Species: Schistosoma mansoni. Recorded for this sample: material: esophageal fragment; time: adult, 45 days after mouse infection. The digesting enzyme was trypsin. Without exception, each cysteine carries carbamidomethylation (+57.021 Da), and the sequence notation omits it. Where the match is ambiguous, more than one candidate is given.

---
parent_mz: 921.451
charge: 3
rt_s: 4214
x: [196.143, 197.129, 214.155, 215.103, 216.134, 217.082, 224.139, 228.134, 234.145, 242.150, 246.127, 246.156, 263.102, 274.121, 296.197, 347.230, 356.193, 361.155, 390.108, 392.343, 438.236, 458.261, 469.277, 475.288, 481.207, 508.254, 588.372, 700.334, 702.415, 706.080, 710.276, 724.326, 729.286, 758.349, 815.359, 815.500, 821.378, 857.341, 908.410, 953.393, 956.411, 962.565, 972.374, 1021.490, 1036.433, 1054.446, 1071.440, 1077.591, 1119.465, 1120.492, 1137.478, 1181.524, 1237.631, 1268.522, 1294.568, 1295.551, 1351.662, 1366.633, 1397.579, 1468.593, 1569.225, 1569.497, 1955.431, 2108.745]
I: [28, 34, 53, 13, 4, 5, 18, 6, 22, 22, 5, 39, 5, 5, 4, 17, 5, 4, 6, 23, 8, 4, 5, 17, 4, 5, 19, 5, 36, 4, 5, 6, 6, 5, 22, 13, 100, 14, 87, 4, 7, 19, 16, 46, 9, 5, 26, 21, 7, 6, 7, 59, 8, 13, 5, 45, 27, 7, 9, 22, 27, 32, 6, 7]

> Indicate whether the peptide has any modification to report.
Modifications to report: none.

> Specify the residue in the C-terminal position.
Lysine, i.e. K.

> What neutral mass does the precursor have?
Evaluating 3 × (m/z − 1.00728) gives 2761.331 Da.

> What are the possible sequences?
  QIVDFDDHLNDVNCDFLNLQLSK: highly likely, 90%

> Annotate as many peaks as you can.
a2 at 214.155; y2-H2O at 216.134; b2-H2O at 224.139; y2 at 234.145; b2 at 242.150; y3 at 347.230; internal NLQ at 356.193; internal NCD at 390.108; b4-H2O at 438.236; y4-NH3 at 458.261; internal LNLQ at 469.277; y4 at 475.288; internal DDHL at 481.207; y5 at 588.372; b6-H2O at 700.334; y6 at 702.415; b7-H2O at 815.359; y7 at 815.500; b8-NH3 at 953.393; y8 at 962.565; y9 at 1077.591; y10 at 1237.631; b11-H2O at 1294.568; b11-NH3 at 1295.551; y11 at 1351.662

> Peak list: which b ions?
b2.

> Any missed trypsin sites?
Missed cleavages: none.

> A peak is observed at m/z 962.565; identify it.
What appears at m/z 962.565 is y8, namely the last 8 residues (FLNLQLSK), charge 1+.

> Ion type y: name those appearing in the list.
y2, y3, y4, y5, y6, y7, y8, y9, y10 and y11.